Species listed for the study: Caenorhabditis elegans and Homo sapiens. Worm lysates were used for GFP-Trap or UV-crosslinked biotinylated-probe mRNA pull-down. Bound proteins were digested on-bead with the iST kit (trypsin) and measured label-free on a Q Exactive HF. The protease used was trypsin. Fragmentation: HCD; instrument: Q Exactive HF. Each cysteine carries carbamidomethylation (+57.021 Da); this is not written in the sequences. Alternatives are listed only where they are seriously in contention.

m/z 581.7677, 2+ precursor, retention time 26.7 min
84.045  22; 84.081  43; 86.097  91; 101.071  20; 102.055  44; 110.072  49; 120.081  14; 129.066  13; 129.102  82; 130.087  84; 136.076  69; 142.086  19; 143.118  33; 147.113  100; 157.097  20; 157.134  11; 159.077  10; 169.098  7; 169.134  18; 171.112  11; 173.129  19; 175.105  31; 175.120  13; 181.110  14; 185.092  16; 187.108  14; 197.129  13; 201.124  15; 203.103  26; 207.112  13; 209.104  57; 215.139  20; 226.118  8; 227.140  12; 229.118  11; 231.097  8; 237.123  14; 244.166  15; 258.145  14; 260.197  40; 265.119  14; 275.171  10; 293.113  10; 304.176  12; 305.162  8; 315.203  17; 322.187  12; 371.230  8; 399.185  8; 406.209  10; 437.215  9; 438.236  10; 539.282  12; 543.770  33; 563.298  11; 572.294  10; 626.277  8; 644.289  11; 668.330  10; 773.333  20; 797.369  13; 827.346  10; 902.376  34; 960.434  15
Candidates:
1) TTYEETYQK, almost certain
Formula: C51H75N11O20
Theoretical neutral mass: 1161.5190 Da
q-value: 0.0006
Order taken from the database: none
Assignments: 84.045 = imm(E-H2O), 84.081 = imm(K-NH3), 101.071 = imm(Q), 102.055 = imm(E), 129.102 = y1-H2O, 130.087 = y1-NH3, 136.076 = imm(Y), 147.113 = y1, 175.105 = a2, 185.092 = b2-H2O, 203.103 = b2, 258.145 = y2-NH3, 275.171 = y2, 399.185 = y6++, 438.236 = y3, 539.282 = y4, 668.330 = y5, 797.369 = y6, 960.434 = y7